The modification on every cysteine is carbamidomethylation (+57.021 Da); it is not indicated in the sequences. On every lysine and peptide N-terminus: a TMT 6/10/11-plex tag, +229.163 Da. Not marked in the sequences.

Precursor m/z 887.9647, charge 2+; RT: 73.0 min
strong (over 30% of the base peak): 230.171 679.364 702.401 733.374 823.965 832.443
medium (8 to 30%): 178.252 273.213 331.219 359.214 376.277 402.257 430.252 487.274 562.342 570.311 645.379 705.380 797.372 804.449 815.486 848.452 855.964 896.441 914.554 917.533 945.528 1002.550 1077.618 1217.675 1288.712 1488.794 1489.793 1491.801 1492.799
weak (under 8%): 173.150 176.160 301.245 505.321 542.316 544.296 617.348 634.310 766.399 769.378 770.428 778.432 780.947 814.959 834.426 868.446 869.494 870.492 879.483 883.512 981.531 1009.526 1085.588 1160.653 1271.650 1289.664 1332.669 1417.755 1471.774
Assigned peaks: 376.277 y1, 505.321 y2, 562.342 y3, 766.399 y5, 879.483 y6, 359.214 b1, 430.252 b2, 487.274 b3, 634.310 b4, 797.372 b5, 896.441 b6, 1009.526 b7, 645.379 y4-CH4SO, 702.401 y5-CH4SO, 815.486 y6-CH4SO, 914.554 y7-CH4SO, 1077.618 y8-CH4SO, 570.311 b4-CH4SO, 733.374 b5-CH4SO, 832.443 b6-CH4SO, 945.528 b7-CH4SO, 1002.550 b8-CH4SO, 331.219 a1, 402.257 a2, 769.378 a5, 868.446 a6, 981.531 a7, 855.964 precursor-CH4SO++, 230.171 tag ion
Rank 1: EAGM[Oxidation]YVIGM[Oxidation]GEK
Probability correct: 0.99
Mods: oxidation on M4 and oxidation on M9
Theoretical neutral mass: 1773.9047 Da
Explained intensity: 58%
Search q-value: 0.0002
Taxon: Desulfitobacterium hafniense

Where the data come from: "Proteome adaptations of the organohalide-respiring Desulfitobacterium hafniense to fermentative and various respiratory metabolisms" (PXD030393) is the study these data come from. Species: Desulfitobacterium hafniense DCB-2. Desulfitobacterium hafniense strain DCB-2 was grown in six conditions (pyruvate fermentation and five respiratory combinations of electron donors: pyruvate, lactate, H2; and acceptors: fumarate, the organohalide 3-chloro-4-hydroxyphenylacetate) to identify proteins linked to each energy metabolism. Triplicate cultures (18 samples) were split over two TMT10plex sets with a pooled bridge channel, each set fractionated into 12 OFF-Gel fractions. The sample: strain: DCB-2; material: cells; extract: OFF-Gel peptide fraction; fraction: 02. Digested with trypsin. Instrument: Orbitrap Fusion Lumos (fragmentation by HCD).